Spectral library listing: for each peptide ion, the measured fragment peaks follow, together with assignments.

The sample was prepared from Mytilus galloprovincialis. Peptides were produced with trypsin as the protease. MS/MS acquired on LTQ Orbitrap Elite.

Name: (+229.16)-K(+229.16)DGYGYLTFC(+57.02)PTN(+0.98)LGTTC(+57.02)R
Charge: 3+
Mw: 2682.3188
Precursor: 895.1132
peak_mz: [707.35, 1020.48, 251.25, 253.24, 259.27, 1142.61, 255.26, 230.17, 1180.50, 822.38, 120.08, 1114.62, 979.56, 1428.62, 594.26, 923.42, 957.51, 1328.57, 473.33, 1255.70, 136.08, 133.04, 1968.18, 263.07, 1633.83, 1945.18, 923.01, 1283.68, 386.26, 1952.55, 1941.72, 1001.59, 995.57, 1377.35, 1572.41, 318.12, 1357.74, 589.43, 455.32, 741.52, 1175.98, 376.28, 1280.62, 1198.62, 1164.48, 1095.65, 1276.49, 325.42, 110.07, 646.28, 776.38, 461.86, 705.46, 1003.46, 255.52, 943.00, 766.13, 564.91, 890.36, 944.94, 681.25, 552.13, 663.32, 796.80, 576.05, 778.79, 247.54, 345.55, 622.49, 587.43, 287.37, 358.26, 454.68, 167.84, 419.00, 113.98, 171.11, 377.02, 331.81, 114.68, 393.94, 221.13, 175.12, 151.23, 300.39, 262.29, 295.58, 212.00, 144.59, 231.67, 137.92, 324.71, 296.55, 226.20, 112.72, 190.94, 118.60, 120.31, 106.68, 183.81]
rel: [100, 71, 52, 50, 49, 47, 46, 34, 34, 29, 20, 18, 18, 17, 16, 16, 12, 12, 12, 12, 12, 11, 11, 11, 10, 10, 10, 10, 10, 9, 9, 9, 9, 9, 9, 8, 8, 8, 8, 8, 8, 8, 8, 8, 8, 7, 7, 7, 7, 7, 7, 7, 7, 7, 7, 7, 7, 6, 6, 6, 6, 6, 6, 6, 6, 6, 6, 6, 6, 6, 6, 6, 5, 5, 5, 5, 5, 5, 5, 5, 5, 5, 5, 5, 5, 5, 5, 5, 5, 5, 5, 5, 5, 4, 4, 4, 4, 4, 4, 4]
ion: ["y6", "y9", null, null, null, "b6", null, "cleaved tag", "y10", "y7", "F immonium", null, "b5", "y12", "y5", "y8", null, null, null, "b7", "Y immonium", "C(cam) immonium", null, null, null, null, null, null, null, null, null, null, null, null, null, "y2-NH3", null, null, null, null, null, null, null, null, null, null, null, null, null, null, null, null, null, "y9-NH3", null, null, null, null, null, null, null, null, null, null, null, null, null, null, null, "b1", null, null, null, null, null, null, null, null, null, null, null, null, "y1", null, null, null, null, null, null, null, null, null, null, null, null, null, null, null, null, null]
Match probability: 99%

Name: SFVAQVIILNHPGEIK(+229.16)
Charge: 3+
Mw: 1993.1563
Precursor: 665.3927
peak_mz: [772.48, 207.11, 259.27, 234.12, 257.25, 253.24, 358.23, 235.11, 110.07, 376.28, 230.17, 299.17, 433.30, 334.18, 675.42, 200.10, 489.36, 1136.65, 262.12, 412.25, 968.52, 1023.57, 909.53, 1014.88, 199.18, 819.15, 1943.52, 454.30, 213.16, 228.13, 1767.84, 618.40, 804.48, 632.93, 296.94, 1182.28, 341.22, 1401.52, 1455.49, 1525.20, 1340.38, 252.11, 980.71, 200.14, 1427.85, 171.11, 688.97, 250.46, 694.45, 1018.68, 248.18, 405.22, 595.14, 772.35, 136.08, 837.59, 274.10, 533.27, 227.17, 586.37, 184.07, 305.90, 567.39, 301.29, 183.11, 515.07, 492.90, 337.18, 470.60, 371.36, 183.15, 487.70, 363.41, 255.45, 213.43, 292.85, 266.01, 355.16, 207.09, 282.71, 297.47, 184.22, 326.24, 378.15, 238.62, 248.88, 261.35, 295.89, 197.76, 238.79, 178.13]
rel: [100, 71, 40, 30, 28, 28, 25, 24, 24, 21, 18, 14, 13, 12, 12, 11, 9, 8, 7, 6, 6, 6, 6, 6, 5, 5, 5, 5, 5, 5, 5, 5, 5, 5, 5, 5, 4, 4, 4, 4, 4, 4, 4, 4, 4, 4, 4, 4, 3, 3, 3, 3, 3, 3, 3, 3, 3, 3, 3, 3, 3, 3, 3, 3, 3, 3, 3, 3, 3, 3, 3, 3, 3, 3, 3, 2, 2, 2, 2, 2, 2, 2, 2, 2, 2, 2, 2, 2, 2, 2, 2]
ion: ["y5", "a2", null, null, null, null, null, "b2", "H immonium", "y1", "cleaved tag", "internal VAQ", null, "b3", "y4", "internal AQ", "y2", "y8", null, "internal AQVI", null, "y7", "y6", null, "internal II-CO", null, null, "internal QVII", "internal VI", "internal QV", null, "y3", null, null, null, null, "internal QVI", null, null, null, null, "internal NH", null, "internal QV-CO", null, "internal VA", null, null, null, null, null, "b4", null, null, null, null, null, "b5", "internal II", null, null, null, null, null, null, null, null, null, null, null, null, null, null, null, null, null, null, null, null, null, null, null, "internal VII", null, null, null, null, null, null, null, null]
Match probability: 99%

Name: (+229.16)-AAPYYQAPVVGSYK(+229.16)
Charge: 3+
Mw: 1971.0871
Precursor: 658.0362
peak_mz: [632.36, 257.25, 259.27, 251.25, 253.24, 230.17, 683.39, 136.08, 923.48, 376.27, 782.46, 169.13, 372.24, 1158.70, 110.07, 795.42, 604.36, 767.42, 764.45, 101.07, 1856.98, 301.21, 1768.61, 699.42, 995.51, 248.18, 1676.19, 1630.86, 1776.20, 822.54, 1353.00, 1106.28, 1406.35, 1078.57, 865.86, 660.35, 1127.60, 252.99, 197.13, 469.30, 910.37, 548.65, 799.48, 896.49, 1007.29, 476.85, 281.62, 593.84, 626.37, 529.69, 520.71, 177.69, 345.20, 278.39, 125.14, 555.65, 292.13, 101.78, 175.12, 303.74, 236.31, 411.00, 226.06, 148.96, 276.33, 210.21, 274.34, 316.70, 285.23, 124.15, 119.51, 188.16, 155.54, 111.45, 139.96, 124.75, 135.22, 113.28, 191.24, 112.53, 102.06, 112.73, 111.51]
rel: [100, 94, 92, 89, 77, 56, 52, 51, 37, 35, 33, 30, 29, 27, 24, 21, 19, 17, 17, 16, 15, 15, 14, 14, 14, 13, 13, 12, 12, 12, 11, 11, 11, 11, 11, 11, 10, 9, 9, 9, 9, 9, 9, 9, 9, 9, 9, 8, 8, 8, 7, 7, 7, 7, 7, 7, 7, 7, 7, 7, 6, 6, 6, 6, 6, 6, 6, 6, 6, 6, 6, 6, 6, 6, 5, 5, 5, 5, 5, 5, 5, 5, 5]
ion: ["b4", null, null, null, null, "cleaved tag", "y4", "Y immonium", "b6", "y1", "y5", null, "b2", null, null, "b5", "a4", "a5", "y5-H2O", "Q immonium", null, "b1", null, null, null, null, null, null, null, null, null, null, null, null, null, null, null, null, null, "b3", null, null, null, null, null, null, null, null, "y3", null, null, null, null, null, null, null, null, null, null, null, null, null, null, null, null, null, null, null, null, null, null, null, null, null, null, null, null, null, null, null, null, null, null]
Match probability: 99%

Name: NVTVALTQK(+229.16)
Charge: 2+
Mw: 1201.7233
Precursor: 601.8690
peak_mz: [261.27, 255.26, 789.50, 605.38, 251.25, 186.12, 230.17, 376.28, 718.47, 297.16, 214.12, 504.33, 173.13, 888.57, 989.61, 201.12, 315.17, 396.22, 272.16, 141.10, 700.46, 1044.60, 169.10, 175.12, 197.09, 487.31, 110.07, 313.24, 770.12, 157.13, 280.13, 282.18, 490.32, 772.48, 1050.84, 368.19, 879.52, 287.91, 760.36, 765.73, 473.32, 791.25, 256.13, 780.87, 690.55, 811.63, 728.45, 743.67, 752.42, 298.14, 584.35, 101.07, 619.73, 400.60, 539.12, 175.16, 542.53, 132.14, 440.25, 486.23, 188.16, 135.01, 485.27, 220.11, 418.01, 418.91, 400.74, 245.76, 262.86, 316.21, 235.67, 270.03, 276.94, 310.18, 196.76, 233.70, 215.14, 179.37]
rel: [100, 95, 86, 82, 79, 78, 57, 56, 49, 42, 37, 32, 27, 20, 19, 17, 14, 13, 13, 11, 9, 9, 7, 7, 7, 6, 6, 6, 6, 5, 5, 5, 5, 5, 5, 5, 5, 5, 4, 4, 4, 4, 4, 4, 4, 4, 4, 4, 4, 4, 4, 4, 4, 4, 4, 3, 3, 3, 3, 3, 3, 3, 3, 3, 3, 3, 3, 3, 3, 3, 3, 3, 3, 3, 2, 2, 2, 2]
ion: [null, null, "y5", "y3", null, "a2", "cleaved tag", "y1", "y4", "b3-H2O", "b2", "y2", "internal VT-CO", "y6", "y7", "internal VT", "b3", "b4-H2O", "internal TVA", null, "y4-H2O", null, null, null, "b2-NH3", "y2-NH3", null, null, null, null, null, null, null, "y5-NH3", null, null, null, null, null, null, null, null, null, null, null, null, null, null, null, "b3-NH3", null, "Q immonium", null, null, null, null, null, null, null, null, null, null, "b5", null, null, null, null, null, null, null, null, null, null, null, null, null, "internal LT", null]
Match probability: 99%